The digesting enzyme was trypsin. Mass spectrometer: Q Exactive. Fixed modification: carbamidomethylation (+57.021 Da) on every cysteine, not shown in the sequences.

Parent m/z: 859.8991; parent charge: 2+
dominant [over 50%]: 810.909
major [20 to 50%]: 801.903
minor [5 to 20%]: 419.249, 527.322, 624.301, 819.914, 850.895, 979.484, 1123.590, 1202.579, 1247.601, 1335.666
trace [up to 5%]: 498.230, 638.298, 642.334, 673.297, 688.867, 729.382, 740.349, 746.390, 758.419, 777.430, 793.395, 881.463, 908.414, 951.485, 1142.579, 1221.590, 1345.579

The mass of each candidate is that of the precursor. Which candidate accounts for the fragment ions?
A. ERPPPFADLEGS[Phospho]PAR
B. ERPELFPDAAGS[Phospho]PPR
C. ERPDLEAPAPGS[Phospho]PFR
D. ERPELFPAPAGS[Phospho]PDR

Answer: C
Count the b and y ions that match: 0 for A, 0 for B, 5 for C and 0 for D.

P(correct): 0.99
Fragment matches: 498.23 is b4, 642.33 is y6-H3PO4, 740.35 is b6, 746.39 is y14-H3PO4²⁺, 793.40 is b7-H2O, 810.91 is p-H3PO4²⁺, 850.90 is p-H2O²⁺, 881.46 is y9-H3PO4, 908.41 is y8, 951.49 is a9, 979.48 is b9, 1123.59 is y11-H3PO4, 1202.58 is b12-H3PO4, 1221.59 is y11, 1335.67 is y13-H3PO4